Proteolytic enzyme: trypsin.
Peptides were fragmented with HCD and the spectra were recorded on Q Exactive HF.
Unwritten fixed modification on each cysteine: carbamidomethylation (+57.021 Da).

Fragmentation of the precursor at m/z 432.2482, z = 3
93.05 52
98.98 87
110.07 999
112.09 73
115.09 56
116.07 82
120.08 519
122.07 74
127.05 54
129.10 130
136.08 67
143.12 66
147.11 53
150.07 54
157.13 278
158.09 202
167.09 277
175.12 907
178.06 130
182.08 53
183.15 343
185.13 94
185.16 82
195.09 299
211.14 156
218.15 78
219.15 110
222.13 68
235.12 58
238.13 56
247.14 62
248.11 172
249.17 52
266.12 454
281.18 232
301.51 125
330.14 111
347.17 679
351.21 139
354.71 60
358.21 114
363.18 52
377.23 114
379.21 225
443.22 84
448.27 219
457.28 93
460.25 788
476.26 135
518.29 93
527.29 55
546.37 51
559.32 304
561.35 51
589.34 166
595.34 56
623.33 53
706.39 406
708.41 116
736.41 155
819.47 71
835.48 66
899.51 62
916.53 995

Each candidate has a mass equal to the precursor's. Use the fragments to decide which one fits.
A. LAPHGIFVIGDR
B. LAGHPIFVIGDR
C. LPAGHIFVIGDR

The answer is LAGHPIFVIGDR, option B. In terms of matched b and y ions, the counts are 11 for A, 14 for B and 11 for C.

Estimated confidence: near certain, 99%
Assignments: 110.07 is imm. H | 916.53 is y8 | 175.12 is y1 | 460.25 is y4 | 347.17 is y3 | 120.08 is imm. F | 266.12 is int AGH | 706.39 is y6 | 183.15 is int PI-CO | 559.32 is y5 | 195.09 is int GH | 157.13 is a2 | 167.09 is int GH-CO | 379.21 is b4 | 448.27 is a5 | 158.09 is y1-NH3 | 589.34 is b6 | 211.14 is int PI | 736.41 is b7 | 351.21 is a4 | 476.26 is b5 | 358.21 is int PIF | 330.14 is y3-NH3 | 219.15 is int FV-CO | 185.13 is b2 | 518.29 is y9-H2O++ | 457.28 is int PIFV | 443.22 is y4-NH3 | 112.09 is imm. R-NH3 | 819.47 is y7 | 835.48 is b8 | 247.14 is int FV | 235.12 is int HP | 527.29 is y9++ | 363.18 is int AGHP